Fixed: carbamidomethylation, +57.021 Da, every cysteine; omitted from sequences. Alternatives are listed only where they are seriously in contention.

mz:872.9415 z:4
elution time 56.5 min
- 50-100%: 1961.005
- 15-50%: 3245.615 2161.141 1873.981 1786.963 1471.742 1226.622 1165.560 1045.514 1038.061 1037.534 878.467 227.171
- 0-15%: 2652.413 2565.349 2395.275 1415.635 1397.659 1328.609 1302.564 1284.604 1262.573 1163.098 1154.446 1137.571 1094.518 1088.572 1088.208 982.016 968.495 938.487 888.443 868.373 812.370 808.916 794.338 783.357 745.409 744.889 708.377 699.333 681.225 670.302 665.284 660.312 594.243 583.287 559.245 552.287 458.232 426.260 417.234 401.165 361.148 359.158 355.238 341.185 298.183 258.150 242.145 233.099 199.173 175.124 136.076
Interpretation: ILQACGGHSLGAYSISSGIQPIREDVAQYIER
Match probability: 0.99
Modified residues: only the fixed ones; Formula: C151H242N44O49S; Calculated monoisotopic mass: 3487.7518 Da; Error: -4.3 ppm; Cleavages seen: 20 of 31; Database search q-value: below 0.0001; Residues whose order the peaks leave open: G6-H8, G18-I19, P21-D25, V26-A27, Q28-Y29, I30-E31
Annotation: {"136.076": "imm Y", "175.124": "y1", "199.173": "a2", "227.171": "b2", "242.145": "internal LQ", "355.238": "b3", "417.234": "y3", "426.260": "b4", "583.287": "b12(2+)", "699.333": "b14-H2O(2+)", "708.377": "y5", "744.889": "y12(2+)", "808.916": "y13(2+)", "878.467": "y7", "968.495": "y27(3+)", "1037.534": "b10", "1045.514": "y29(3+)", "1088.208": "y30(3+)", "1094.518": "b11", "1137.571": "a12", "1165.560": "b12", "1226.622": "y22(2+)", "1328.609": "b13", "1397.659": "b14-H2O", "1415.635": "b14", "1471.742": "y12-NH3", "1786.963": "y15", "1873.981": "y16", "1961.005": "y17", "2161.141": "y19", "2395.275": "y21", "2565.349": "y23", "2652.413": "y24", "3245.615": "y30-NH3"}

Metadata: Enzyme: trypsin.